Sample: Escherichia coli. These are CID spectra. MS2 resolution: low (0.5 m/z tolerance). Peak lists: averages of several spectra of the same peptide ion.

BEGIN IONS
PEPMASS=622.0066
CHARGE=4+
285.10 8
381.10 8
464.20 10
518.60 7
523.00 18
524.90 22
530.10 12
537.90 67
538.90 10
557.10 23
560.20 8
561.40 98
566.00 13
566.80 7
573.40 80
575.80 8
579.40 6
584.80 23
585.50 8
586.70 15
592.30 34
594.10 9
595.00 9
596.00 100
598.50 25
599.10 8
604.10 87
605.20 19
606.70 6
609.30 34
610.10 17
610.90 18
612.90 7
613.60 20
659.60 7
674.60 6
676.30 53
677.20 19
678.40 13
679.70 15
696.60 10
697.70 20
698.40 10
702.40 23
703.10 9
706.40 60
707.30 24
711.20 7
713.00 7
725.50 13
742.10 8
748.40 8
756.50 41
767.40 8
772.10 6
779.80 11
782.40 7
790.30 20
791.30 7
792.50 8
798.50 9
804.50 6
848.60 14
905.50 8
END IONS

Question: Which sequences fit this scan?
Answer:
* WGHAGSDSTHMEDFHNPDGTMR (confident, 99%)

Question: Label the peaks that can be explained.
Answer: 381.10 is b3, 464.20 is y4, 537.90 is y9 2+, 579.40 is y5, 592.30 is y15 3+, 604.10 is b16 3+, 676.30 is y6, 677.20 is y6 iso1, 702.40 is y19 3+, 706.40 is b13 2+, 711.20 is b7, 725.50 is y12 2+, 779.80 is b14 2+, 790.30 is y7, 791.30 is y7 iso1, 848.60 is b15 2+, 905.50 is b16 2+

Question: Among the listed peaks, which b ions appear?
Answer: b3, b7, b13, b14, b15 and b16.

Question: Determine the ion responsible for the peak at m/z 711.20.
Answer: Identity of m/z 711.20: b7 - the first 7 residues (WGHAGSD), charge 1+.

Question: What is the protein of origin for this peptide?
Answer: Thiosulfate sulfurtransferase YnjE (ynjE, P78067), residues 340 to 361.

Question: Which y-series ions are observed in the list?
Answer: y4, y5, y6, y7, y9, y12, y15 and y19.